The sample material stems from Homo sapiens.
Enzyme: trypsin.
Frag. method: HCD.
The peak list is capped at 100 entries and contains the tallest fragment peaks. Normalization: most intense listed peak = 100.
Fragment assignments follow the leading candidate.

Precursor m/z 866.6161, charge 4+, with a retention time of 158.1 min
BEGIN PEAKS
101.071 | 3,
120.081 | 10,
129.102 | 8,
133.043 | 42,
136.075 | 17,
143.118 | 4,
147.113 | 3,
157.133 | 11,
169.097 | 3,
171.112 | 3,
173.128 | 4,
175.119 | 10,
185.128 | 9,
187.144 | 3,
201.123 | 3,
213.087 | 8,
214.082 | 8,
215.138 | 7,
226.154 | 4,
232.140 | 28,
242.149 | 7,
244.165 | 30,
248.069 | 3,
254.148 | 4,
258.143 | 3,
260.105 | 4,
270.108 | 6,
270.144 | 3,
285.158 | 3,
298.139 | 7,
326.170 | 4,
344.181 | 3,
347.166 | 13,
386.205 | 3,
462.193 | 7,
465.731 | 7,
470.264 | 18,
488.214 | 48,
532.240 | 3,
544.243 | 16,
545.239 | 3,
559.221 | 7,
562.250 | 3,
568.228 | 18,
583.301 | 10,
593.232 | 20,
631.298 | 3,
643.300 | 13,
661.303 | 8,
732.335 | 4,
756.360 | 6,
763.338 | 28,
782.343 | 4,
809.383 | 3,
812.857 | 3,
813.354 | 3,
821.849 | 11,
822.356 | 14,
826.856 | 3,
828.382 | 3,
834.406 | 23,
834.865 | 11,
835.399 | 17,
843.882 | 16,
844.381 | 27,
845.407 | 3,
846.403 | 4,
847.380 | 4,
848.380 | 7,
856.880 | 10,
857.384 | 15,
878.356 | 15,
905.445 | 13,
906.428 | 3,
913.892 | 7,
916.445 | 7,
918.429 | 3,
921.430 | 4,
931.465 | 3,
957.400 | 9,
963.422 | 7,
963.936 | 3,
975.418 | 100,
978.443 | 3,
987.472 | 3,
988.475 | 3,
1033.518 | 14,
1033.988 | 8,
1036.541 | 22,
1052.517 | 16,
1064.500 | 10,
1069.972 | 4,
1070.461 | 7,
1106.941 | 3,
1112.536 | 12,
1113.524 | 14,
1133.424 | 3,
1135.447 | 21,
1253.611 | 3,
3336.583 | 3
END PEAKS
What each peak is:
175.119	y1 +R
232.140	y2 +G
347.166	y3 +D
462.193	y4 +D
593.232	y5 +M
763.338	y7 +GL
878.356	y8 +D
975.418	y9 +P
488.214	y9++
1135.447	y10 +C(cam)
568.228	y10++
185.128	b2 +AL
661.303	b6
845.407	b8 +LA
916.445	b9 +A
913.892	b16++
963.422	b17++ +V
957.400	y9-H2O
559.221	y10-H2O++
254.148	b3-H2O
756.360	b7-H2O
828.382	b8-NH3
1106.941	b20-NH3++
157.133	a2
244.165	a3
143.118	int(GL-CO)
171.112	int(GL)
173.128	int(LS-CO)
187.144	int(TL-CO)
201.123	int(LS)
213.087	int(PD)
215.138	int(TL)
248.069	int(SC(cam))
260.105	int(C(cam)V)
270.108	int(PDG)
101.071	imm Q
133.043	imm C(cam)
136.075	imm Y
Leading candidate: ALSC(cam)QTLAAGYYHTEC(cam)VSGC(cam)VC(cam)PDGLMDDGR - 99%
Modifications: carbamidomethylation on C4, carbamidomethylation on C16, carbamidomethylation on C20 and carbamidomethylation on C22
Formula: C141H219N41O51S5
Calculated mass: 3462.4407 Da
Mass error: -1.6 ppm
Order not fixed by the main ion series: A1-L2, S3-T6, L7-A8, G10-C16, S18-V21, G25-L26